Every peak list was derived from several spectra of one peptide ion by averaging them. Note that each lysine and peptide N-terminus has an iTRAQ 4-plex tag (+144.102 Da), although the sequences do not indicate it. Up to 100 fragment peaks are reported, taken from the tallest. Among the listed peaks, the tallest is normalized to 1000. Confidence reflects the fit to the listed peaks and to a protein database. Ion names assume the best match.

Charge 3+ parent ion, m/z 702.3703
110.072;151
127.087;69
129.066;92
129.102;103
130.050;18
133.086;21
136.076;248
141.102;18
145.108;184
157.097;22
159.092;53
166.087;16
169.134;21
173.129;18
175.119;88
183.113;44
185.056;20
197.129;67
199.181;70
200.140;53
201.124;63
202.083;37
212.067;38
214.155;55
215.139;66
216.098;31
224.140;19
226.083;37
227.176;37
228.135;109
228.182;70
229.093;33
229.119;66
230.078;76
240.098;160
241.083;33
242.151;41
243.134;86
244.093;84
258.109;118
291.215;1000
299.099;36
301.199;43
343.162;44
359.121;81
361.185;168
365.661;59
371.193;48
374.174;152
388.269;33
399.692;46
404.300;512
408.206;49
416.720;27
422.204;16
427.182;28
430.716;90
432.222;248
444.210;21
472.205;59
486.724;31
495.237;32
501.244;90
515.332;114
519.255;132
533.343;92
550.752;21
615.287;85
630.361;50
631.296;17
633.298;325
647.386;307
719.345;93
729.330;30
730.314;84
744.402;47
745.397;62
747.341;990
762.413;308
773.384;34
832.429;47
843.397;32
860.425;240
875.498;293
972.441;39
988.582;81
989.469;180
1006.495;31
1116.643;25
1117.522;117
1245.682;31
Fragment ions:
145.108,whole tag
199.181,int. II-CO
200.140,int. NI-CO
201.124,int. ID-CO
202.083,int. SN
214.155,int. QI-CO
215.139,int. IE-CO
216.098,int. NE-CO
226.083,int. NE-H2O
227.176,int. II
228.135,int. NI
229.093,int. NN
229.119,int. ID
230.078,int. DN
240.098,int. EQ-H2O
242.151,int. QI
243.134,int. IE
244.093,int. NE
258.109,int. EQ
291.215,y1
343.162,int. IDN
359.121,int. DNE
361.185,b2
371.193,int. IEQ
404.300,y2
432.222,b3
472.205,int. IDNE
501.244,b4-H2O
515.332,y3-H2O
519.255,b4
533.343,y3
615.287,b5-H2O
630.361,y4-NH3
633.298,b5
647.386,y4
719.345,a6
729.330,b6-H2O
730.314,b6-NH3
744.402,y5-H2O
747.341,b6
762.413,y5
832.429,a7
843.397,b7-NH3
860.425,b7
875.498,y6
972.441,b8-NH3
988.582,y7
989.469,b8
1116.643,y8
1117.522,b9
1245.682,y9
Top hit: TDASNNIEQIIDNEIK (confidence 0.99)
Mods: only the fixed ones | Formula: C83[13C]6H149N23[15N]2O33 | Calculated monoisotopic mass: 2104.0892 Da | Matched intensity: 78% | Order taken from the database: T1-D2

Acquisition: Taxonomy: Plasmodium falciparum. Ion dissociation was performed by HCD.